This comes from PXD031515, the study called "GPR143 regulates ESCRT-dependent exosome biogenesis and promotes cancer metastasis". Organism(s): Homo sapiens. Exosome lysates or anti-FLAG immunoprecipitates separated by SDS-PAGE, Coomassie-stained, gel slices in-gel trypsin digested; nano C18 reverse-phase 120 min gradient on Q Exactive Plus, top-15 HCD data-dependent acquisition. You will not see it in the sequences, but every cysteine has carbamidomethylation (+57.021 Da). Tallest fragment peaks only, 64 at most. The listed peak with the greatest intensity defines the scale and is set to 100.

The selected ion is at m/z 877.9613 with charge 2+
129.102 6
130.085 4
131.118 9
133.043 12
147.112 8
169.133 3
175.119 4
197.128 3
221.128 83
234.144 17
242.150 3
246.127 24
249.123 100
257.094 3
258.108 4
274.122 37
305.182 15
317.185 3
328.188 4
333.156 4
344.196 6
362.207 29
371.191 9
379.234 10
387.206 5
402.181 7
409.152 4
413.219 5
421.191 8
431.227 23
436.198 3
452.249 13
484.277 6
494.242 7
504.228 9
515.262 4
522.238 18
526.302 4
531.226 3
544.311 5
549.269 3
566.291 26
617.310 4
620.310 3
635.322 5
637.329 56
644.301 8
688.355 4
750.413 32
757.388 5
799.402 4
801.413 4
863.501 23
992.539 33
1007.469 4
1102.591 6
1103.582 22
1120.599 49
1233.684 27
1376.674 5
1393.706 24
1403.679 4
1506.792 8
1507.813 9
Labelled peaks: 129.102 is y1-H2O, 130.085 is y1-NH3, 133.043 is Imm-C(cam), 147.112 is y1, 221.128 is a2, 234.144 is y2, 242.150 is int(IQ), 246.127 is int(LC-CO), 249.123 is b2, 258.108 is int(QE), 274.122 is int(LC), 305.182 is y3, 333.156 is int(ANF), 344.196 is b3-H2O, 362.207 is b3, 371.191 is int(IQE), 387.206 is int(LCI), 402.181 is int(CIQ), 421.191 is int(FLC), 452.249 is y4, 484.277 is int(IQEL), 494.242 is a4, 504.228 is b4-H2O, 515.262 is int(LCIQ), 522.238 is b4, 531.226 is int(CIQE), 549.269 is y5-NH3, 566.291 is y5, 617.310 is b5-H2O, 635.322 is b5, 637.329 is y6, 688.355 is y12-H2O 2+, 750.413 is y7, 863.501 is y8, 992.539 is y9, 1102.591 is y10-H2O, 1103.582 is y10-NH3, 1120.599 is y10, 1233.684 is y11, 1376.674 is y12-NH3, 1393.706 is y12, 1506.792 is y13, 1507.813 is y13 13C
Possible peptides:
#1 TFLCIQELIANFASK (confidence 99%)
Modified residues: only the fixed ones | Precursor error: +0.4 ppm | Intensity explained: 87% | Protein: Protein DOP1B (DOP1B, Q9Y3R5) | Organism: Homo sapiens | Neutral mass: 1753.908 Da | Residues whose order the peaks leave open: T1-F2